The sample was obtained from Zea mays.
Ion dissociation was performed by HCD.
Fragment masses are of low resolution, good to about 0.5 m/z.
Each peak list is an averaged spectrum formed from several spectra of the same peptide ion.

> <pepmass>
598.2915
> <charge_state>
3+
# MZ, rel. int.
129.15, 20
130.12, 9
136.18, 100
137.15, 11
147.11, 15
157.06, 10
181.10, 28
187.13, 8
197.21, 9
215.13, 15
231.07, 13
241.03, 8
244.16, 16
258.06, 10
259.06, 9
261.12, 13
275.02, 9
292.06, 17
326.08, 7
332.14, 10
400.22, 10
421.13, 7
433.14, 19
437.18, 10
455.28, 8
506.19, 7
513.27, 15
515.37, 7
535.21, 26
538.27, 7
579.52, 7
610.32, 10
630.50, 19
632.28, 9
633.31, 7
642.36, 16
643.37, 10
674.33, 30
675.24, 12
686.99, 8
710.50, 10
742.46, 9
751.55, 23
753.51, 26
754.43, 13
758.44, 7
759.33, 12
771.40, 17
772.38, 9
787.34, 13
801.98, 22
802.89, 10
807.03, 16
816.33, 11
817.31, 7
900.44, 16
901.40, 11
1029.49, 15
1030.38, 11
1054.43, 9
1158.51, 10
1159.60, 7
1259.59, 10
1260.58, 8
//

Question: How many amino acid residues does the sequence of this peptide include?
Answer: 14 amino acid residues.

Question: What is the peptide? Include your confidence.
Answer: YQELTEEEEELRPK (0.99)

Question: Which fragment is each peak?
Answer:
immonium Y 136.18
y1 147.11
y2 244.16
b2-17 275.02
b2 292.06
y3 400.22
b3 421.13
y4 513.27
y8^2 515.37
y10^2 630.50
y5 642.36
y11^2 686.99
y12-18^2 742.46
y12^2 751.55
y6 771.40
y6+i 772.38
y7 900.44
y7+i 901.40
y8 1029.49
y8+i 1030.38
y9 1158.51
y9+i 1159.60
y10 1259.59
y10+i 1260.58

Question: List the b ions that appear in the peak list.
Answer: b2 and b3.

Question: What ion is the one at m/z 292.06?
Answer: The peak at m/z 292.06 comes from b2, that is, the first 2 residues (YQ), charge 1+.

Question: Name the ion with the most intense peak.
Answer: The ion observed at m/z 136.18 is immonium Y. It represents the immonium ion of tyrosine.

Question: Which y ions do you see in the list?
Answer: y1, y2, y3, y4, y5, y6, y7, y8, y9, y10, y11 and y12.